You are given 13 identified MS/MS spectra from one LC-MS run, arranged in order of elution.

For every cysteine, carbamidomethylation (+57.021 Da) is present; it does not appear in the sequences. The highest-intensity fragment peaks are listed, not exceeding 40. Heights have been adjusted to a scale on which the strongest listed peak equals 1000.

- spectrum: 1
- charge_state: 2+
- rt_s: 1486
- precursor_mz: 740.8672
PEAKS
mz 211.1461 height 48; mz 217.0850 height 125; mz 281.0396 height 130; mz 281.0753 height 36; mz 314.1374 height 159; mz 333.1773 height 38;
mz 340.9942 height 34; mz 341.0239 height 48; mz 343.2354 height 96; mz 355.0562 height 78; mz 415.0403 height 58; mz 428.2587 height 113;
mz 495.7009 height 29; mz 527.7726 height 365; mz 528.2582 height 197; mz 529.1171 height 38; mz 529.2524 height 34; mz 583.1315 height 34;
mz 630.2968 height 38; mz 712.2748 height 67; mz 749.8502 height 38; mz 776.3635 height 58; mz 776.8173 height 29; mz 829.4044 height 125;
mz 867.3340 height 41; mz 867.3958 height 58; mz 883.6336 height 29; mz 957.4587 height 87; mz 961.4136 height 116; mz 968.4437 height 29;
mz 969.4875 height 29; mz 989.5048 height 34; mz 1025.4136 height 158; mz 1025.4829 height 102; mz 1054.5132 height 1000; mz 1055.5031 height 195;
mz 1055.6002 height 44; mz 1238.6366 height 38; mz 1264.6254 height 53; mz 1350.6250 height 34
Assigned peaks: 343.2354 y3; 829.4044 y7; 957.4587 y8; 1054.5132 y9; 527.7726 y9²⁺; 1264.6254 y11; 217.0850 b2; 314.1374 b3; 211.1461 internal-PI; 1055.5031 y9 iso1
Peptide: SEPIPQENNEPVK
Probability correct: 0.99
Intensity explained: 55%

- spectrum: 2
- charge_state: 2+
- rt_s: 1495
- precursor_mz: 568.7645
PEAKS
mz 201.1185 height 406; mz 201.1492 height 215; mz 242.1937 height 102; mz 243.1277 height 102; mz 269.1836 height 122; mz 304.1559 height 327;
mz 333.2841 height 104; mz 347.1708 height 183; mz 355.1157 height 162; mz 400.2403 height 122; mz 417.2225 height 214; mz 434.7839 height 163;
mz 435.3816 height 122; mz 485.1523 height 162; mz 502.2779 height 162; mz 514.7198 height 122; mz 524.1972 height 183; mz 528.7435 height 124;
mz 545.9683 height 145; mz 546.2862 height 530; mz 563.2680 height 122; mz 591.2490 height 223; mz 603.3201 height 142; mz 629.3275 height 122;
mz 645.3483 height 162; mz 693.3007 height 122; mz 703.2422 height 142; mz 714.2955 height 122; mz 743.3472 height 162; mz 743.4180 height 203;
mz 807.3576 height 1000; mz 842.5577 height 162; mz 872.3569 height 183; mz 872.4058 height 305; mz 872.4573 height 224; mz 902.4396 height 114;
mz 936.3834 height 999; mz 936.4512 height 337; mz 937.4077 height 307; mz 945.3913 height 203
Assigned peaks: 304.1559 y2; 546.2862 y4; 693.3007 y5; 347.1708 y5²⁺; 807.3576 y6; 936.3834 y7; 201.1185 b2; 591.2490 b5; 743.3472 y6-CH4SO; 872.4058 y7-CH4SO; 703.2422 b6-NH3; 945.3913 b8-NH3; 243.1277 internal-LE
Peptide: SLENM[Oxidation]ELER
Probability correct: 0.99
Intensity explained: 52%

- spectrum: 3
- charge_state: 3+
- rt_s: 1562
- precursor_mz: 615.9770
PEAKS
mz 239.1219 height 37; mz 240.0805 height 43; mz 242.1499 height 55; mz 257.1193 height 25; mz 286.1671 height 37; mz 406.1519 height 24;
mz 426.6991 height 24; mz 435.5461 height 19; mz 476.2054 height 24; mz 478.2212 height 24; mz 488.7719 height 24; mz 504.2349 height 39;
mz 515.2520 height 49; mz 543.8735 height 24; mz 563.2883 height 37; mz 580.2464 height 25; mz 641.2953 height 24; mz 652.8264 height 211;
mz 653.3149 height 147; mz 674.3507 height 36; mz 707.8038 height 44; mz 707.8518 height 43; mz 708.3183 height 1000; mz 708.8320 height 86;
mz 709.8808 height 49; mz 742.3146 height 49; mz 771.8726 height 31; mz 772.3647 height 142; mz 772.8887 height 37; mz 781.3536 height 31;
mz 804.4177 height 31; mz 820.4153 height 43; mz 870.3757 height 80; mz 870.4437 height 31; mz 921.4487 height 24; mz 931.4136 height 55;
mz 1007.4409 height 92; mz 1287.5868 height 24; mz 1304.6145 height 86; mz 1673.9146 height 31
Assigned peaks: 478.2212 y4; 641.2953 y5; 742.3146 y6; 870.3757 y7; 1007.4409 y8; 504.2349 y8²⁺; 1304.6145 y11; 652.8264 y11²⁺; 286.1671 b3; 488.7719 b9²⁺; 426.6991 y7-H2O²⁺; 1287.5868 y11-NH3; 707.8518 y12-H2O²⁺; 708.3183 y12-NH3²⁺; 771.8726 y13-H2O²⁺; 772.3647 y13-NH3²⁺; 242.1499 internal-IQ; 257.1193 internal-QQ; 563.2883 internal-PSIHQ; 708.8320 y12-NH3²⁺ iso1
Peptide: TAIQQPSIHQTYSESR
Probability correct: 0.90
Intensity explained: 73%

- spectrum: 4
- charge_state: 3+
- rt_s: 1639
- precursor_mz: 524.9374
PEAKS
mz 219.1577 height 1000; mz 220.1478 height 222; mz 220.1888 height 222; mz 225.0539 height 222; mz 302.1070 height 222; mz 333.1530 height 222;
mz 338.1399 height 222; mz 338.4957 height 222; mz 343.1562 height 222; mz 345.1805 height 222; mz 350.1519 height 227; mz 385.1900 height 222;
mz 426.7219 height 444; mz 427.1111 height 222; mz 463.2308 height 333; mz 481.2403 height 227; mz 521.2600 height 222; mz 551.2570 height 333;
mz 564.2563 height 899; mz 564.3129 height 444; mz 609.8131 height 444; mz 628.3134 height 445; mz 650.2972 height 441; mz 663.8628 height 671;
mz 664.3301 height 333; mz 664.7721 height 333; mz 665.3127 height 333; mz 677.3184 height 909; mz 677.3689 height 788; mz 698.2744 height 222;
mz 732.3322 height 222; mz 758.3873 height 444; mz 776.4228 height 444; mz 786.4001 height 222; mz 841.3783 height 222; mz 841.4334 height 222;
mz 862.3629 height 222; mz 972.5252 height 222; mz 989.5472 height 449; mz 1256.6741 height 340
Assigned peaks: 564.2563 y6; 677.3689 y7; 776.4228 y8; 989.5472 y10; 628.3134 y12²⁺; 663.8628 y13²⁺; 758.3873 y8-H2O; 972.5252 y10-NH3; 219.1577 a2; 345.1805 internal-LSGS
Peptide: FVAEHNVVLSGSADK
Probability correct: 0.90
Intensity explained: 39%

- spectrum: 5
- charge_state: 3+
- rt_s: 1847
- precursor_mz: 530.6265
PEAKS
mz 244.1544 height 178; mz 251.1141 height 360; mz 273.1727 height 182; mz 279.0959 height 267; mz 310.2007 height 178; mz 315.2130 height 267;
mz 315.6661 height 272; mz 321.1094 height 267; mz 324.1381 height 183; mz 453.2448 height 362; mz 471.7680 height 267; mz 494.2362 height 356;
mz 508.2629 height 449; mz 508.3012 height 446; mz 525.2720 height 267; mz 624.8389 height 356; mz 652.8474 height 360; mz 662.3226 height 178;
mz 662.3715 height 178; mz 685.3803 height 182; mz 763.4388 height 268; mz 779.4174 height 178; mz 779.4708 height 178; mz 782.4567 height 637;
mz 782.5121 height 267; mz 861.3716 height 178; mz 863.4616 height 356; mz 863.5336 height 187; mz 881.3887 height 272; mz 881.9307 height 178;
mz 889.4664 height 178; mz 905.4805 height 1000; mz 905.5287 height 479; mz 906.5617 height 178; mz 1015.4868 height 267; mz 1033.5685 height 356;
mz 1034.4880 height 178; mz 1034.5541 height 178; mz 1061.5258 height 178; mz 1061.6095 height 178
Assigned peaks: 905.4805 y8; 453.2448 y8²⁺; 1033.5685 y9; 652.8474 y12²⁺; 685.3803 b7; 782.4567 b8; 508.2629 y9-H2O²⁺; 494.2362 internal-NLEH; 525.2720 internal-PANLE; 662.3226 internal-PANLEH
Peptide: ATLGLTQPANLEHPK
Probability correct: 0.90
Intensity explained: 36%

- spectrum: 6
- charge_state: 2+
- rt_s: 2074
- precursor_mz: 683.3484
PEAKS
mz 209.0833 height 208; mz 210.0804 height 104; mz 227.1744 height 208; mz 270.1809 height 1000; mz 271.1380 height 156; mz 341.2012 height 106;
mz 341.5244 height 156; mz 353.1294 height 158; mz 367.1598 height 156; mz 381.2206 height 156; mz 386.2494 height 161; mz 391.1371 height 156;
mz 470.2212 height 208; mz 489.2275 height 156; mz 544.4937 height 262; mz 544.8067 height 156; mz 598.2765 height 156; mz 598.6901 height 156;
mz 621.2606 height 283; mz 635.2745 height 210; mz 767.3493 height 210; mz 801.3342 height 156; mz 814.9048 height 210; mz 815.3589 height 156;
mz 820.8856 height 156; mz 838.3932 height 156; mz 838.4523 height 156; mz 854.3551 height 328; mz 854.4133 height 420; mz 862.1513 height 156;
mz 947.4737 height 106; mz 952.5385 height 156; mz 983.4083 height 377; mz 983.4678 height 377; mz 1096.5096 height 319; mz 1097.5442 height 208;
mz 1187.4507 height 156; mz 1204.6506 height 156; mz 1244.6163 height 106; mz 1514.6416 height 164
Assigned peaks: 767.3493 y7; 983.4083 y9; 1096.5096 y10; 270.1809 b3
Peptide: GVLLESGSAEEFK
Probability correct: 0.90
Intensity explained: 22%

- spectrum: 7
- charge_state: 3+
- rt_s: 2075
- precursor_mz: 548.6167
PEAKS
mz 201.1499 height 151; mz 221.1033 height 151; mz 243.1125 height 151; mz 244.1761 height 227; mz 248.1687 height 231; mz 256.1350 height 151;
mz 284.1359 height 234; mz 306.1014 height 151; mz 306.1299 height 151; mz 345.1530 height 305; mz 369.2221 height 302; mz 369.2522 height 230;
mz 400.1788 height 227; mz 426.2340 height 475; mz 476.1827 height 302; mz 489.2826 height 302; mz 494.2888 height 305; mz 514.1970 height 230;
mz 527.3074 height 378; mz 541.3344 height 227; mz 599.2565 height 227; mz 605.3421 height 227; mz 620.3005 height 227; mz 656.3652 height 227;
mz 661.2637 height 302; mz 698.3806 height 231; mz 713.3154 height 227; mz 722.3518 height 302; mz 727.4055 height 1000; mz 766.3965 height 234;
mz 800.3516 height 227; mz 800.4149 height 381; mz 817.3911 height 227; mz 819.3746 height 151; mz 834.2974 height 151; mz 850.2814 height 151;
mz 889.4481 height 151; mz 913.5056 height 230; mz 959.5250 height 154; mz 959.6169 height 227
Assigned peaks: 369.2221 y3; 426.2340 y4; 527.3074 y5; 727.4055 y7; 913.5056 y9; 722.3518 y13²⁺; 620.3005 y12-H2O²⁺; 599.2565 b5-H2O; 713.3154 b6-H2O; 800.3516 b7-H2O
Peptide: VTWTENSVTVTGPPR
Probability correct: 0.90
Intensity explained: 35%

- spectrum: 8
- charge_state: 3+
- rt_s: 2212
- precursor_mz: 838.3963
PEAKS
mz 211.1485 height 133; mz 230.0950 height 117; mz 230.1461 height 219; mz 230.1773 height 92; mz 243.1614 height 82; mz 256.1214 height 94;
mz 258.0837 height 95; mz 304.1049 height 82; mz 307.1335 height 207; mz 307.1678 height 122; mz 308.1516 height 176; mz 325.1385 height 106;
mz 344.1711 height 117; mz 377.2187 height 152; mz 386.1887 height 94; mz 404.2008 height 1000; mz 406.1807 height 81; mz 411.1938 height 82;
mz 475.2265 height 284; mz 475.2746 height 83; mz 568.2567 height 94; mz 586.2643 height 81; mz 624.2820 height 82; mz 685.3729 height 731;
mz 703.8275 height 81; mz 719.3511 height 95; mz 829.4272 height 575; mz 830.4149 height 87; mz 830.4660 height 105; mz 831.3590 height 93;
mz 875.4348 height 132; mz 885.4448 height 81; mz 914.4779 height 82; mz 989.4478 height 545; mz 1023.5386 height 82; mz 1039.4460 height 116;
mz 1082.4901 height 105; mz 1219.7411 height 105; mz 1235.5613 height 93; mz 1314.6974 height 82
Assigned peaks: 307.1335 y2; 404.2008 y3; 475.2265 y4; 685.3729 y6; 829.4272 y8; 989.4478 y9; 230.1461 b2; 377.2187 b3; 719.3511 b7; 386.1887 y3-H2O; 308.1516 b6-NH3²⁺
Peptide: TKFPASSFVGNDCLCGSPLAPCK
Probability correct: 0.90
Intensity explained: 59%

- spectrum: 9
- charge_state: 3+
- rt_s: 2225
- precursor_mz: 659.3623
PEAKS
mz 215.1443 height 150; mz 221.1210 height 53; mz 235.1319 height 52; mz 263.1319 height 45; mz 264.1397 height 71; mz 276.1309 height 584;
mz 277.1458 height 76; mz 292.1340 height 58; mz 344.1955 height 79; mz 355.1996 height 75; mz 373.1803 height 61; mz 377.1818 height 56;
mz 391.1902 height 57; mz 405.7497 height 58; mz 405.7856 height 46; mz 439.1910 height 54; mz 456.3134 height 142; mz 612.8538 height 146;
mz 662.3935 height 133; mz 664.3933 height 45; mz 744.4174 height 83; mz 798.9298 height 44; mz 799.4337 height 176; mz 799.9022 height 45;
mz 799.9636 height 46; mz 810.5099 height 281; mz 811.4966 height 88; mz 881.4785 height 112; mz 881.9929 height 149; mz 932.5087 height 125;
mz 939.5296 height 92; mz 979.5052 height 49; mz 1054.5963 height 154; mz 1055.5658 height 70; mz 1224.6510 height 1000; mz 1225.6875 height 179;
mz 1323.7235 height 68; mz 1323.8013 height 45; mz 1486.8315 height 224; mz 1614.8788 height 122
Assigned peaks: 456.3134 y4; 810.5099 y7; 405.7497 y7²⁺; 939.5296 y8; 1054.5963 y9; 1224.6510 y11; 612.8538 y11²⁺; 1323.7235 y12; 662.3935 y12²⁺; 1486.8315 y13; 1614.8788 y14; 881.4785 y15²⁺; 215.1443 b2; 798.9298 y14-H2O²⁺; 799.4337 y14-NH3²⁺; 344.1955 b3-H2O; 264.1397 internal-QY-CO; 276.1309 internal-FQ; 292.1340 internal-QY; 355.1996 internal-PEK; 377.1818 internal-TFQ; 881.9929 y15²⁺ iso1
Peptide: LTFQYVGLDEPEKPIVK
Probability correct: 0.99
Intensity explained: 77%

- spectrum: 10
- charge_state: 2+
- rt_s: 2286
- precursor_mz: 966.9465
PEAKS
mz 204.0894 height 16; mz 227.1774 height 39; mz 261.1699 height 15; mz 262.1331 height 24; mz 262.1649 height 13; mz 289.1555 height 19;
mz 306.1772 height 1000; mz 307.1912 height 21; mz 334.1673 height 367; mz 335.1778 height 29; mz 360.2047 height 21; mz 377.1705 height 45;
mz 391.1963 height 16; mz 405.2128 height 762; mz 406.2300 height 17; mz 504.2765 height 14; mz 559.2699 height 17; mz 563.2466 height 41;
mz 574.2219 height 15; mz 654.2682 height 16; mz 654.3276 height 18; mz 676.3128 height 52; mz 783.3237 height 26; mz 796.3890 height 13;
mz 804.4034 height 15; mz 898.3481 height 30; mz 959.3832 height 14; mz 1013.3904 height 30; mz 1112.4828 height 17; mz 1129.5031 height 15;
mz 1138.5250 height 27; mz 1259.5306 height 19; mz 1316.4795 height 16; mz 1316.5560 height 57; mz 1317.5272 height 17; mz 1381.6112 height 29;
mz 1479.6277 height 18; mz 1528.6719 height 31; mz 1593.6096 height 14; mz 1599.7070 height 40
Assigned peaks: 654.2682 y5; 783.3237 y6; 898.3481 y7; 1013.3904 y8; 1112.4828 y9; 1259.5306 y10; 1316.5560 y11; 1479.6277 y12; 1593.6096 y13; 227.1774 b2; 804.4034 b7-NH3
Peptide: LLINYGFVDDENSYDR
Probability correct: 0.90
Intensity explained: 9%

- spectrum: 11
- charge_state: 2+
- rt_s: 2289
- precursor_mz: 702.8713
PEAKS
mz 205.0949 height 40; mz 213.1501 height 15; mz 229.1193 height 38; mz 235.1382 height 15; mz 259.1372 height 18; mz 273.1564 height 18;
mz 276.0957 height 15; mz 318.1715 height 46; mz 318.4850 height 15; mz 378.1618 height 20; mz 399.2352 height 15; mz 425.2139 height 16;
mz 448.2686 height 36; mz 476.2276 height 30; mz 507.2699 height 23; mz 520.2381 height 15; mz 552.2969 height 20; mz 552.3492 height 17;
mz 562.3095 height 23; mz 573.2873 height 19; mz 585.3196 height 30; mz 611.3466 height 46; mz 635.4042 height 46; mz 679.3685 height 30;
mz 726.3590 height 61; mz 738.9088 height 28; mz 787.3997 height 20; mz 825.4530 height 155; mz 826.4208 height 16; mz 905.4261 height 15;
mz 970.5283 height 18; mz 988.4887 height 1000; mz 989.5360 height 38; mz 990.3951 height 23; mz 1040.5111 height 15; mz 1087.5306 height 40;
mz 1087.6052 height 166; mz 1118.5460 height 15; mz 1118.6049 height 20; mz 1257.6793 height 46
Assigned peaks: 448.2686 y4; 611.3466 y5; 726.3590 y6; 825.4530 y7; 988.4887 y8; 1087.5306 y9; 1257.6793 y11; 205.0949 b2; 318.1715 b3; 679.3685 b6; 399.2352 b4-H2O; 562.3095 b5-H2O; 378.1618 internal-YVD
Peptide: FGIVYVDYSTLK
Probability correct: 0.99
Intensity explained: 68%

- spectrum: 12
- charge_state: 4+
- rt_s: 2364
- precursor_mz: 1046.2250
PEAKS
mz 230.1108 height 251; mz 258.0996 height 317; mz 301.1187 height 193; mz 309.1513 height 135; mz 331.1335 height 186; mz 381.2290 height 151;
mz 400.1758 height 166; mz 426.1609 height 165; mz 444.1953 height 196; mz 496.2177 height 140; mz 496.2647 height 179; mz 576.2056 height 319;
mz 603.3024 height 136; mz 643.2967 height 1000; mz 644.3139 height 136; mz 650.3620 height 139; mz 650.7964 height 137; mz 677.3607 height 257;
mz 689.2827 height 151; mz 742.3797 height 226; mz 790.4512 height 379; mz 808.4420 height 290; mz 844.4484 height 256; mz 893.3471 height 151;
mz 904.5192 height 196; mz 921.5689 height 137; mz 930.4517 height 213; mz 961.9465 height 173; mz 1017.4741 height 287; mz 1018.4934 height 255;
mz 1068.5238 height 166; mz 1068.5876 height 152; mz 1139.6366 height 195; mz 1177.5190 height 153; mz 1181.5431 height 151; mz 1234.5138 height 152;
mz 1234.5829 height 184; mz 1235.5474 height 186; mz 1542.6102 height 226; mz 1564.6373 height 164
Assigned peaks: 496.2177 y4; 643.2967 y5; 742.3797 y6; 930.4517 y8; 1017.4741 y9; 1177.5190 y10; 1234.5138 y11; 1564.6373 y14; 808.4420 b8; 921.5689 b9; 1068.5876 b10; 1139.6366 b11; 677.3607 b7-H2O; 790.4512 b8-H2O; 904.5192 b9-NH3; 230.1108 internal-QT; 426.1609 internal-FDY; 1018.4934 y9 iso1
Peptide: IGTPPQTLLM[Oxidation]AM[Oxidation]DTSNDAAWIPCTGCLGCSSTVFDYAK
Probability correct: 0.85
Intensity explained: 53%

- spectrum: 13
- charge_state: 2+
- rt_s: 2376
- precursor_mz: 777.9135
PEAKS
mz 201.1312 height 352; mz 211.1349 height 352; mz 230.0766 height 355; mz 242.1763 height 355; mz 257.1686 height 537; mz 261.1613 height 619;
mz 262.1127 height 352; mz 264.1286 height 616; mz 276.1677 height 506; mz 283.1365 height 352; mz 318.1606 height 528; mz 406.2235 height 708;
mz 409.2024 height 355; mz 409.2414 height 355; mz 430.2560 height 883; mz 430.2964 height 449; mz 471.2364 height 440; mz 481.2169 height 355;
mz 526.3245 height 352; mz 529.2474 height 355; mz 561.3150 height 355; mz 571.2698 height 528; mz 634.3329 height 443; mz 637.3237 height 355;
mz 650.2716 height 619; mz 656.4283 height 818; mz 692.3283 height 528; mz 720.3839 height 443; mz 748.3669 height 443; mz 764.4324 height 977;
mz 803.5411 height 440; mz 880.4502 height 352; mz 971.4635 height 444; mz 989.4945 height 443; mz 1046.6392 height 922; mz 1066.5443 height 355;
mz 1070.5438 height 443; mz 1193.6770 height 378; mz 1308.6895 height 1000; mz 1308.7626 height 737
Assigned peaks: 430.2560 y4; 656.4283 y6; 1046.6392 y10; 1193.6770 y11; 1308.6895 y12; 526.3245 y5-NH3
Peptide: VM[Oxidation]DFGSVFLLSPVK
Probability correct: 0.90
Intensity explained: 22%

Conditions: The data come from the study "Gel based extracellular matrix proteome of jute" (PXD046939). Sample organism: Corchorus olitorius. Sample details: strain: O-4; material: seedling. enzyme=trypsin. The experiment used TripleTOF 6600 as its mass spectrometer.